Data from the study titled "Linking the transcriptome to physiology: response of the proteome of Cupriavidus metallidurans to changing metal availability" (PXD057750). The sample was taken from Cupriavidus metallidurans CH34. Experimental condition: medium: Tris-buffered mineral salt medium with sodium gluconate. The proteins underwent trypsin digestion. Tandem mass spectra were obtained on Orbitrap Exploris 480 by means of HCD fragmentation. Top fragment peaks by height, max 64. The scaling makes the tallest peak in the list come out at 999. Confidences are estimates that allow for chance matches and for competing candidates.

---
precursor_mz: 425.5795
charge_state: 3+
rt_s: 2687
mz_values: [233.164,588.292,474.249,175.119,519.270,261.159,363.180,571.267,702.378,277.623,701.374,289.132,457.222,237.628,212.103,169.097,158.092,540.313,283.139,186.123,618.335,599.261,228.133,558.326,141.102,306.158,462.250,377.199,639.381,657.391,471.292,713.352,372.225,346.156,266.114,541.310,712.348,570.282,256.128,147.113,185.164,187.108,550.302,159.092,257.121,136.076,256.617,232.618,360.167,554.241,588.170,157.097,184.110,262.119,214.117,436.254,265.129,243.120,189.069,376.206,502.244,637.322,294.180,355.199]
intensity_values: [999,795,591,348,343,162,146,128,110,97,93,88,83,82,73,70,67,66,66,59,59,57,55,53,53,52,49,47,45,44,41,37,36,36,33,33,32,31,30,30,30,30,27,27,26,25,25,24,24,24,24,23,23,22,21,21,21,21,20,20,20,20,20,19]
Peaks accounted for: {"175.119": "y1 +R", "306.158": "y2 +M", "363.180": "y3 +G", "462.250": "y4 +V", "519.270": "y5 +G", "618.335": "y6 +V", "187.108": "b2 +VS", "372.225": "b3 +K(cam)", "471.292": "b4 +V", "558.326": "b5 +S", "657.391": "b6 +V", "158.092": "y1-NH3", "289.132": "y2-NH3", "346.156": "y3-NH3", "502.244": "y5-NH3", "169.097": "b2-H2O", "355.199": "b3-NH3", "540.313": "b5-H2O", "639.381": "b6-H2O", "214.117": "int. GVG"}
Interpretation: VSK(cam)VSVVGVGMR - 55%; (cam)-VSKVSVVGVGMR - 20%